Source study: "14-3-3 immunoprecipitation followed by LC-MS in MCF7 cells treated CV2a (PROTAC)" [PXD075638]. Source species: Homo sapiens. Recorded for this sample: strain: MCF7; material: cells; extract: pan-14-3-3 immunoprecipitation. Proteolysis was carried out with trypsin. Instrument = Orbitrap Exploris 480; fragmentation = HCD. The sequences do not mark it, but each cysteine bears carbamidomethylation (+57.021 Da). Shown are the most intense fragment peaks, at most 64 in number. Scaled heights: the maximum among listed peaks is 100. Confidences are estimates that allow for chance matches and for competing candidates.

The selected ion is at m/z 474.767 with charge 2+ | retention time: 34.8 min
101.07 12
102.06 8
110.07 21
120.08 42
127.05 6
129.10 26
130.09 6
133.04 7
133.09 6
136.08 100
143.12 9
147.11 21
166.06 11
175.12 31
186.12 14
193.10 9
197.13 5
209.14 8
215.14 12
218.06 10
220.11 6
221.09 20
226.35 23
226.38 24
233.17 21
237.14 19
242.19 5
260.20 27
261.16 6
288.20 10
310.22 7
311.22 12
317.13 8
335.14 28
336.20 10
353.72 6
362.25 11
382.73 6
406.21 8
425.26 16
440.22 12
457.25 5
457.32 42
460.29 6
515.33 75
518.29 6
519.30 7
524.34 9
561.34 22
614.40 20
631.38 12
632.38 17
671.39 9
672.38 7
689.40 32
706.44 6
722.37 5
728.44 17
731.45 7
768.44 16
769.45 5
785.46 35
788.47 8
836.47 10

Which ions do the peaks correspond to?
175.12 y1
288.20 y2
515.33 y5
614.40 y6
728.44 y7
785.46 y8
221.09 b2
335.14 b3
768.44 y8-NH3
317.13 b3-H2O
193.10 a2
136.08 Y immonium

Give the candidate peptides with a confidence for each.
YGNVGGLIR - 99%

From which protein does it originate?
Intermembrane lipid transfer protein VPS13D (VPS13D, Q5THJ4), residues 4091 to 4099.

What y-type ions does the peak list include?
y1, y2, y5, y6, y7 and y8.

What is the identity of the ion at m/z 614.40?
m/z 614.40, ion y6, the last 6 residues (VGGLIR), charge 1+.

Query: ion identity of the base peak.
That peak, m/z 136.08, is Y immonium: the immonium ion of tyrosine.